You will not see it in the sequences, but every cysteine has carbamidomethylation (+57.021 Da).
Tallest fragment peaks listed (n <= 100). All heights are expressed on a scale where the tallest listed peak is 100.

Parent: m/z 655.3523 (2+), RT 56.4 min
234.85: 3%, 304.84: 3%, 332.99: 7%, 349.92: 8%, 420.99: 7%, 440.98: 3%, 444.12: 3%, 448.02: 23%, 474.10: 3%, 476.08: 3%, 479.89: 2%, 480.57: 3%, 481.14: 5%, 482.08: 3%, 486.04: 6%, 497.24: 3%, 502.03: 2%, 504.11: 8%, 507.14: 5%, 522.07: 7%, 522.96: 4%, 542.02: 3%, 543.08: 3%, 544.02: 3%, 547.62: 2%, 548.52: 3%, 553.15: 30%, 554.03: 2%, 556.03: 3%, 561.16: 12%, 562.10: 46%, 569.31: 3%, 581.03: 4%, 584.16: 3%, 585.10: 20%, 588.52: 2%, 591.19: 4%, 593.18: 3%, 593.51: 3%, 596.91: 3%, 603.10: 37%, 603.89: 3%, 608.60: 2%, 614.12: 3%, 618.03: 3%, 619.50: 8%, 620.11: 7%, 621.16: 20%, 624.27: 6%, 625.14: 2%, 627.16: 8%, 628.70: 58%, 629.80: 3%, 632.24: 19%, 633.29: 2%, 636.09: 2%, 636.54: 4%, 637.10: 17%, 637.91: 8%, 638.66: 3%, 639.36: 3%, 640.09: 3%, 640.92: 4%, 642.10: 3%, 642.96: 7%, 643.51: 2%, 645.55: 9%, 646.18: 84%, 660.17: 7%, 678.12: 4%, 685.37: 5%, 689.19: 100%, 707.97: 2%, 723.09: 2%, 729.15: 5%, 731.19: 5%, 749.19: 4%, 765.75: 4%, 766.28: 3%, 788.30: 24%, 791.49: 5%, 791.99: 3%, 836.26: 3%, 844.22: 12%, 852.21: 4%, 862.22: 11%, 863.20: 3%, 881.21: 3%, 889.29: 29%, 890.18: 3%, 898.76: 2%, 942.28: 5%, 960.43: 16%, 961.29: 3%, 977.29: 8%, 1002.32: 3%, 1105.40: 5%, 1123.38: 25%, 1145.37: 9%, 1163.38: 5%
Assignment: SVYATVGAIDSVK (confidence 50%); else SVYATVGALDSVK (confidence 50%)
Leucine and isoleucine cannot be told apart here.
Measured neutral mass: 1308.690 Da
Fragment ions for the first candidate: y3 at 332.99 | b3 at 349.92 | b4 at 420.99 | y4 at 448.02 | b5-H2O at 504.11 | b5 at 522.07 | y11-H2O^2 at 553.15 | y5 at 561.16 | y11^2 at 562.10 | b6-H2O at 603.10 | y6-H2O at 614.12 | b6 at 621.16 | y6 at 632.24 | y6+i at 633.29 | parent-H2O^2 at 646.18 | b7-H2O at 660.17 | b7 at 678.12 | y7 at 689.19 | b8-H2O at 731.19 | b8 at 749.19 | y8 at 788.30 | b9-H2O at 844.22 | b9 at 862.22 | b9+i at 863.20 | y9 at 889.29 | y9+i at 890.18 | y10 at 960.43 | y10+i at 961.29 | b10 at 977.29 | y11-H2O at 1105.40 | y11 at 1123.38 | b12-H2O at 1145.37 | b12 at 1163.38

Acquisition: Sample origin: Rhizobium cf. leguminosarum. Whole-cell lysates in SDS buffer, acetone precipitation, urea/thiourea resuspension, TCEP reduction, chloroacetamide alkylation, overnight trypsin digestion, C18 StageTip cleanup; label-free DDA on LTQ Orbitrap Elite. Sample details: material: whole cell lysate; treatment: sulfoquinovose. Protease used: trypsin. Spectra from LTQ Orbitrap Elite, fragmentation method CID. MS2 resolution: low (0.5 m/z tolerance).